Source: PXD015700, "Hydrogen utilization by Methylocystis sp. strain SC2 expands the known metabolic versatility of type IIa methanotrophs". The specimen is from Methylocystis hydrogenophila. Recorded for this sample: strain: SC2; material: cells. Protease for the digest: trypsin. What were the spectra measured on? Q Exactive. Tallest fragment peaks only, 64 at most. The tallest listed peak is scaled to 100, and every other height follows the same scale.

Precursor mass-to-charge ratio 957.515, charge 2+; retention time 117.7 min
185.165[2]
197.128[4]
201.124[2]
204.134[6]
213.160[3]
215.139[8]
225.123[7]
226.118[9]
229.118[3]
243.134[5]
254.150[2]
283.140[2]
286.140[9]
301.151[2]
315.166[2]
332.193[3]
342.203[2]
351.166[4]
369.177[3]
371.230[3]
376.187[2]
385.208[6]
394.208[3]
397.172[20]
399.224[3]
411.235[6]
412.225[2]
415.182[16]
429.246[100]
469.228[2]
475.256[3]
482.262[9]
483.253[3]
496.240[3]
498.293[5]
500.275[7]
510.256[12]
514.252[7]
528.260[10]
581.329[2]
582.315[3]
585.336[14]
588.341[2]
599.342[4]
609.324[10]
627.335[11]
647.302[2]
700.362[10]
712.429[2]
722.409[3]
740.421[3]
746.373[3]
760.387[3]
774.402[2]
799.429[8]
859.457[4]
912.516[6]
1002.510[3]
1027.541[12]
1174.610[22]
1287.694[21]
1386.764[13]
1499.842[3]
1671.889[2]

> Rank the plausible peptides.
ELGDIVLFDIVDGVPQGK - 99%

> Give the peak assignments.
y2: 204.134
y3: 332.193
y4: 429.246
y6: 585.336
y7: 700.362
y8: 799.429
y9: 912.516
y10: 1027.541
y11: 1174.610
y12: 1287.694
y13: 1386.764
y14: 1499.842
y16: 1671.889
b2: 243.134
b4: 415.182
b5: 528.260
b6: 627.335
b7: 740.421
b9: 1002.510
y3-NH3: 315.166
y4-H2O: 411.235
b2-H2O: 225.123
b4-H2O: 397.172
b5-H2O: 510.256
b6-H2O: 609.324
b7-H2O: 722.409
a2: 215.139
a5: 500.275
a6: 599.342
int IV-CO: 185.165
int VP: 197.128
int DI-CO: 201.124
int IV: 213.160
int PQ: 226.118
int DI: 229.118
int GVP: 254.150
int PQG: 283.140
int LGD: 286.140
int DGVP: 369.177
int LFD: 376.187
int GDIV: 385.208
int LGDI: 399.224
int VLFD: 475.256